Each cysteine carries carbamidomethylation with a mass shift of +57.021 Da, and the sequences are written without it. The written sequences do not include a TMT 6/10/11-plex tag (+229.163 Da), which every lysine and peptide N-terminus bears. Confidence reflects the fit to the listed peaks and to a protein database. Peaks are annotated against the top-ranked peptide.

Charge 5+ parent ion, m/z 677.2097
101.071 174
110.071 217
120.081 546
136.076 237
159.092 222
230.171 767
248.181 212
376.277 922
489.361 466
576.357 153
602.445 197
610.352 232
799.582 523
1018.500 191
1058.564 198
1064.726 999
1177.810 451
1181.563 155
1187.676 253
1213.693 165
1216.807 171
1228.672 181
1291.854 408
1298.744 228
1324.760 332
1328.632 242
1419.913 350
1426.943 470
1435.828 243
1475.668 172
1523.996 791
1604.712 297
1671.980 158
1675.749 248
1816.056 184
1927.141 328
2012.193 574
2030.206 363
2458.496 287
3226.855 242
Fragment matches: y_1 = 376.277 | y_2 = 489.361 | y_3 = 602.445 | y_14 = 1816.056 | b_3 = 799.582 | b_6 = 1064.726 | b_7 = 1177.810 | b_8 = 1291.854 | b_9 = 1419.913 | Imm-Q = 101.071 | Imm-F = 120.081 | tag ion = 230.171
Likeliest peptide: LKVPPAINQFTQALDRQTATQLLK (probable)
Molecular formula: C145[13C]12H264N37[15N]3O41
Calculated mass: 3381.0116 Da
Precursor mass error: +0.1 ppm
Explained intensity: 44%
Bonds covered: 9 of 23
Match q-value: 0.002
Source protein: Large ribosomal subunit protein eL8 (RPL7A, P62424)
Location: 74-97
Taxon: Homo sapiens

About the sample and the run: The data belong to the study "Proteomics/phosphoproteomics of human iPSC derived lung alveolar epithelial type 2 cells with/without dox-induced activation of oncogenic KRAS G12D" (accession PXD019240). The sample material stems from Homo sapiens. Sample conditions: strain: iPSC line with NKX2-1 GFP and SFTPC tdTomato reporters; material: iPSC-derived alveolar epithelial type 2 cells; genotype: doxycycline-inducible KRAS G12D in AAVS1; extract: whole proteome; tmt mix: doxycycline vs vehicle. Digestion was done with trypsin. MS used: Q Exactive HF-X. Note that fragments of known charge are reported as if singly charged.